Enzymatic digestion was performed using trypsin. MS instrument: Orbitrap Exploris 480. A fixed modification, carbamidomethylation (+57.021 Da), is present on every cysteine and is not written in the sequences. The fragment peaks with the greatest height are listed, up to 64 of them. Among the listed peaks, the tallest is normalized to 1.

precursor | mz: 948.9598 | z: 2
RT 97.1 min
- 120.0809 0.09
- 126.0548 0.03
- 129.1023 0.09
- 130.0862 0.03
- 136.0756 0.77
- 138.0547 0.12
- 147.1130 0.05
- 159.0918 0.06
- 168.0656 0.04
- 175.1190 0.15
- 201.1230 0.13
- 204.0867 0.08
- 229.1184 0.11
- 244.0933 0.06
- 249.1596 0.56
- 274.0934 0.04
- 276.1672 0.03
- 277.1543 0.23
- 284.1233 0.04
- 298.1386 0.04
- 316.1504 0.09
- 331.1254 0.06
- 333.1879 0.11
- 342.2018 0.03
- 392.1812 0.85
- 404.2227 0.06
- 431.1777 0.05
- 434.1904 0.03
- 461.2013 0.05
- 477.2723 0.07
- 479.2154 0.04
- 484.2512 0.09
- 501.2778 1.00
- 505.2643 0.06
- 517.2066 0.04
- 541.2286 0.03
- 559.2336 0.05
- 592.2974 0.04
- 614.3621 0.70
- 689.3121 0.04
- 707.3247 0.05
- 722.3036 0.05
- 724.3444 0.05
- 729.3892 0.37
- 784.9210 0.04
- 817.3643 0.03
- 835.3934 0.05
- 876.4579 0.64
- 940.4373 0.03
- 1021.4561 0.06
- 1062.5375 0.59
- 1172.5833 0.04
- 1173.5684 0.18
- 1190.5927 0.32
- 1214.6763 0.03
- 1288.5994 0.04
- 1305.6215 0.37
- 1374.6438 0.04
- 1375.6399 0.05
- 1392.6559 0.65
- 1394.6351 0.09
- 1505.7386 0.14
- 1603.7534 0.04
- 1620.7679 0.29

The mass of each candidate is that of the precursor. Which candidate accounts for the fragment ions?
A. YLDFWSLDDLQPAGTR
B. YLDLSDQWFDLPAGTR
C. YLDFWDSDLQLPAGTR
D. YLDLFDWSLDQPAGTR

Answer: B

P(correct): 99%
Ion assignments: 175.1190: y1, 276.1672: y2, 333.1879: y3, 404.2227: y4, 501.2778: y5, 614.3621: y6, 729.3892: y7, 876.4579: y8, 1062.5375: y9, 1190.5927: y10, 1305.6215: y11, 1392.6559: y12, 1505.7386: y13, 1620.7679: y14, 277.1543: b2, 392.1812: b3, 505.2643: b4, 592.2974: b5, 707.3247: b6, 1021.4561: b8, 484.2512: y5-NH3, 1172.5833: y10-H2O, 1173.5684: y10-NH3, 1288.5994: y11-NH3, 1374.6438: y12-H2O, 1375.6399: y12-NH3, 689.3121: b6-H2O, 1603.7534: b14-H2O, 249.1596: a2, 477.2723: a4, 201.1230: LS internal, 229.1184: LD internal, 244.0933: DQ internal, 298.1386: DLS-H2O internal, 316.1504: DLS internal, 331.1254: SDQ internal, 342.2018: LDL internal, 431.1777: DLSD internal, 517.2066: SDQW internal, 120.0809: immonium F, 136.0756: immonium Y, 159.0918: immonium W